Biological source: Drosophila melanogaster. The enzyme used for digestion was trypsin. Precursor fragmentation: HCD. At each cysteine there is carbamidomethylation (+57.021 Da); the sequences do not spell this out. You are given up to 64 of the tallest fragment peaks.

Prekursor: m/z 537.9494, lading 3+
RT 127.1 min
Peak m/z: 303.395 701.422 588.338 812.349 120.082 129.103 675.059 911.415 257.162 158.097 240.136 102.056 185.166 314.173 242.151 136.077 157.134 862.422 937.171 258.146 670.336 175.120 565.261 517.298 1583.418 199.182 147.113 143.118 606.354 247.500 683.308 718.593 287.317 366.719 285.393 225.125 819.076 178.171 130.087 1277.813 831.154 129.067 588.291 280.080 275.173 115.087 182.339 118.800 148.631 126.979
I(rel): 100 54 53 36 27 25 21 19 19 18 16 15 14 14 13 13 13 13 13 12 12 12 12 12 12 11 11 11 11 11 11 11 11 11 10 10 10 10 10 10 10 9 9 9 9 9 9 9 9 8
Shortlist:
1. KEYFDEVLAELQK | 99%
Formula: C74H114N16O24
Cleavages seen: 8 of 12
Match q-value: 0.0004
Protein match: SD17025p (Dmel\CG7632, Q9VP50)
Taxon: Drosophila melanogaster
Precursor neutral mass: 1610.826 Da
Residues whose order the peaks leave open: K1-E2, Y3-D5, E10-L11
Explained peaks: y1 = 147.113; y2 = 275.173; y4 = 517.298; y5 = 588.338; y6 = 701.422; b2 = 258.146; b5 = 683.308; b6 = 812.349; b7 = 911.415; y1-H2O = 129.103; y1-NH3 = 130.087; y2-H2O = 257.162; b2-H2O = 240.136; internal LAE = 314.173; imm. E = 102.056; imm. F = 120.082; imm. Y = 136.077